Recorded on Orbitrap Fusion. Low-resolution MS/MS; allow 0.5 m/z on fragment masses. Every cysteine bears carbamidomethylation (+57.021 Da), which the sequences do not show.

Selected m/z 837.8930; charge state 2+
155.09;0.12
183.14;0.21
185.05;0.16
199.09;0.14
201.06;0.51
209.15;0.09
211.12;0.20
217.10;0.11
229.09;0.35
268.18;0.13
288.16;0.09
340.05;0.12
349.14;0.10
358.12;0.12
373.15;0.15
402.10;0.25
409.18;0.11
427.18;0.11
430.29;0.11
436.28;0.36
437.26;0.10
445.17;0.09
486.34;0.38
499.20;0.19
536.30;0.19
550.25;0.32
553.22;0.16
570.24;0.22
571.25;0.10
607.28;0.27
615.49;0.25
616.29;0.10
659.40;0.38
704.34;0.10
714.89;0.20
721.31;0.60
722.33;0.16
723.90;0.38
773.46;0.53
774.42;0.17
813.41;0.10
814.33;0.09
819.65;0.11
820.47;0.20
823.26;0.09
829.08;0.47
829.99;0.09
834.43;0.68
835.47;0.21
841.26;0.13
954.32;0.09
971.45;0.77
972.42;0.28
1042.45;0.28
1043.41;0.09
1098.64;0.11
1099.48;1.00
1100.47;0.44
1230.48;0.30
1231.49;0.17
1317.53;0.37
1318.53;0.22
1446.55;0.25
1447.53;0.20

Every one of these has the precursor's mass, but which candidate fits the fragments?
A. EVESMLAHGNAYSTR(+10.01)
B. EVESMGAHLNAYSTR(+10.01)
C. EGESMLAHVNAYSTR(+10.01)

EVESMGAHLNAYSTR(+10.01), listed as B. A count of matched b and y ions gives 19 for A, 25 for B and 10 for C.

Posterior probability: 99%
Peak identities: y10+ 1099.48 | y8+ 971.45 | y7+ 834.43 | y6+ 721.31 | y14++ 773.46 | a2+ 201.06 | precursor-H2O++ 829.08 | y10+ iso1 1100.47 | y13++ 723.90 | y8++ 486.34 | y12++ 659.40 | y12+ 1317.53 | b2+ 229.09 | y10++ 550.25 | y11+ 1230.48 | y8+ iso1 972.42 | y9+ 1042.45 | y5+ 607.28 | y13+ 1446.55 | y12+ iso1 1318.53 | b11++ 570.24 | y7+ iso1 835.47 | y13+ iso1 1447.53 | b2-H2O+ 211.12 | y13-H2O++ 714.89 | y4+ 536.30 | y11+ iso1 1231.49 | y1+ 185.05 | y6+ iso1 722.33 | y3+ 373.15 | y2-H2O+ 268.18 | b8+ 841.26 | b3+ 358.12 | b3-H2O+ 340.05 | b4-H2O+ 427.18 | b7+ or y6-NH3+ 704.34 | b9+ 954.32 | b4+ 445.17 | b8-H2O+ 823.26 | y9+ iso1 1043.41